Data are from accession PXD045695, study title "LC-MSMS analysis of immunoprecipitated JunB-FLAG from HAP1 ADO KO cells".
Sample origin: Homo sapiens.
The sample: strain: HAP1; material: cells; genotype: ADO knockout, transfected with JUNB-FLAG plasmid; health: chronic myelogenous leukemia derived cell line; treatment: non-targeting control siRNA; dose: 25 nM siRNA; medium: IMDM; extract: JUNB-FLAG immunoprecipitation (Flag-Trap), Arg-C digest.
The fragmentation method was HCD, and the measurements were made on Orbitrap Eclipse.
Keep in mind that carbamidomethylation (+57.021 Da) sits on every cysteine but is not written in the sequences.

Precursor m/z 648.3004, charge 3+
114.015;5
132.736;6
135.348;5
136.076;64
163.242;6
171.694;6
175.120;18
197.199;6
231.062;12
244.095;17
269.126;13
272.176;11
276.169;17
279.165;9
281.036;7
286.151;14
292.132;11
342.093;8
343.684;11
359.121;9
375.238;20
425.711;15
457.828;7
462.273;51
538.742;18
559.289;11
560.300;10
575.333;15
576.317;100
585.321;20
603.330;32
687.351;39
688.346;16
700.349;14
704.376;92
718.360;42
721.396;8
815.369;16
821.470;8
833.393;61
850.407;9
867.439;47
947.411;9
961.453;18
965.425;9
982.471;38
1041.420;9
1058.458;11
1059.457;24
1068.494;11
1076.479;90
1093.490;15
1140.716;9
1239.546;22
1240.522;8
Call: ERFGIDDQDYQNSVTR
Chance of being right: 99%
Also possible: none
Molecular formula: C81H123N25O31 | Calculated mass: 1941.8817 Da | Error: -1.2 ppm | Protein match: Phosphatidylinositol 5-phosphate 4-kinase type-2 beta (PIP4K2B, P78356) | Location: 108-123 | Species: Homo sapiens | Neutral mass: 1941.879 Da
Explained peaks: {"y1": 175.120, "y2": 276.169, "y3": 375.238, "y4": 462.273, "y5": 576.317, "y6": 704.376, "y7": 867.439, "y8": 982.471, "b2": 286.151, "b5": 603.330, "b6": 718.360, "b7": 833.393, "b8": 961.453, "b9": 1076.479, "b9²⁺": 538.742, "b10": 1239.546, "y5-NH3": 559.289, "y6-NH3": 687.351, "y6-H2O²⁺": 343.684, "y7-NH3": 850.407, "y7-NH3²⁺": 425.711, "y9-NH3": 1093.490, "b2-NH3": 269.126, "b5-H2O": 585.321, "b6-H2O": 700.349, "b7-H2O": 815.369, "b9-H2O": 1058.458, "b9-NH3": 1059.457, "a5": 575.333, "int DD": 231.062, "int DQ": 244.095, "int YQ": 292.132, "int DDQ": 359.121, "Imm-Y": 136.076}